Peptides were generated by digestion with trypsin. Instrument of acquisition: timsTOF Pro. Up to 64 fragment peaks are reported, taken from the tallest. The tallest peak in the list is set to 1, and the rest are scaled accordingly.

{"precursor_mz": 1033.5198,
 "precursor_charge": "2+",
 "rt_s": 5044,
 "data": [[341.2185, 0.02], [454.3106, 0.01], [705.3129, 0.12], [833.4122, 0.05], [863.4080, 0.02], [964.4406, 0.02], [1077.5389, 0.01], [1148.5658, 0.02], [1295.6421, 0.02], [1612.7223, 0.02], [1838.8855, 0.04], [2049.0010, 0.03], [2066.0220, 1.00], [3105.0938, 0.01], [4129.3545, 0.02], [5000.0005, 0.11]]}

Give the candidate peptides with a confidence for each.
{"NLLLSDDFALMKPWC(cam)SR": "almost certain"}

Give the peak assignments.
b3 341.2185
b4 454.3106
y5 705.3129
y6 833.4122
y14++ 863.4080
y7 964.4406
y8 1077.5389
y9 1148.5658
y10 1295.6421
y13 1612.7223
y15 1838.8855
precursor 2066.0220